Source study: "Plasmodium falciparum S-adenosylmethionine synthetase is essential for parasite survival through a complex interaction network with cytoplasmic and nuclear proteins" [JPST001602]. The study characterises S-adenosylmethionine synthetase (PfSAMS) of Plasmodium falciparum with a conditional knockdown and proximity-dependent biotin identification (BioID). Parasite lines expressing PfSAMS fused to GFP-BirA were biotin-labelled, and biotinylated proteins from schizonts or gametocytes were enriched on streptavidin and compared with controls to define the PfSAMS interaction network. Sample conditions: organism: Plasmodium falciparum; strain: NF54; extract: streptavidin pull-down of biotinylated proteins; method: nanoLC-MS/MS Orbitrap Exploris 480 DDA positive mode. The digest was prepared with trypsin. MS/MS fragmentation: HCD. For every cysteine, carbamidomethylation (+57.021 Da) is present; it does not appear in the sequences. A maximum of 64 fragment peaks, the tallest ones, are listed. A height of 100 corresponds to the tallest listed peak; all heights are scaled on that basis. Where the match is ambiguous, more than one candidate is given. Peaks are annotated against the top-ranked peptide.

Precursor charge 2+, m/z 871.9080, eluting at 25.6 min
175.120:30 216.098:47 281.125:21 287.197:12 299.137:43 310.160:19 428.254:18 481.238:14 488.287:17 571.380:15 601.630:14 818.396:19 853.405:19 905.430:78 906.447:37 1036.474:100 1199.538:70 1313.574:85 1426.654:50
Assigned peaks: 175.120 = y1; 488.287 = y4; 818.396 = y7; 905.430 = y8; 1036.474 = y9; 1199.538 = y10; 1313.574 = y11; 1426.654 = y12; 216.098 = b2; 299.137 = b3-H2O
Candidate peptides:
#1 NTTLNYMSSNEELAR (confidence 0.99)
Calculated mass: 1741.7941 Da
Error: +4.2 ppm
Matched intensity: 76%
Bond coverage: 9 of 14
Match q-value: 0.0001